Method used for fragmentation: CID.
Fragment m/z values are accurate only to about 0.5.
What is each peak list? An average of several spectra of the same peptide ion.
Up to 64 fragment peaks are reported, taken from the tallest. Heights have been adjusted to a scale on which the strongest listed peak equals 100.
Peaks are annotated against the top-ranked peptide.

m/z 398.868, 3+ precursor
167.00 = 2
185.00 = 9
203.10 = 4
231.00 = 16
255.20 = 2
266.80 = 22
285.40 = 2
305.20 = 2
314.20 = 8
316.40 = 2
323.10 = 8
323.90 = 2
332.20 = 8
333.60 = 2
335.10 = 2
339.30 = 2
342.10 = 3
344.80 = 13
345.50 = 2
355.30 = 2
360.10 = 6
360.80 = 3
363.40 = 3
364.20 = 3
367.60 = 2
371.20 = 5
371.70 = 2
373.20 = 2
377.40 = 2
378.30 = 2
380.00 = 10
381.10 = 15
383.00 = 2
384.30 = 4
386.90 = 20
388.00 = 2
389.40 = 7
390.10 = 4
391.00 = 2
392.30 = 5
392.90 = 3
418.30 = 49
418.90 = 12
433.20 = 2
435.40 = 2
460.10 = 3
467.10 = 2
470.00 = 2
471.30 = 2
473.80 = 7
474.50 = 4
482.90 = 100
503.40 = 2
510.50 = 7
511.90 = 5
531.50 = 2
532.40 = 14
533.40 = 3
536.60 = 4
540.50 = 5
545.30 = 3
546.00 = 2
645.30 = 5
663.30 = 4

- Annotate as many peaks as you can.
  435.40 (y3) | 532.40 (y4) | 266.80 (y4^2) | 344.80 (y5^2) | 418.30 (y6^2) | 482.90 (y7^2) | 231.00 (b2) | 360.10 (b3) | 663.30 (b5) | 381.10 (b6^2) | 342.10 (b3-18) | 203.10 (a2) | 533.40 (y4 M+1)

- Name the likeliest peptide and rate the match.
  DDEFRPFIR
Chance of being right: 99%

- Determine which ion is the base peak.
  The peak at m/z 482.90 belongs to y7^2, i.e. the last 7 residues (EFRPFIR), charge 2+.

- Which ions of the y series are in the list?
  y3, y4, y5, y6 and y7.

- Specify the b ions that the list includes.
  b2, b3, b5 and b6.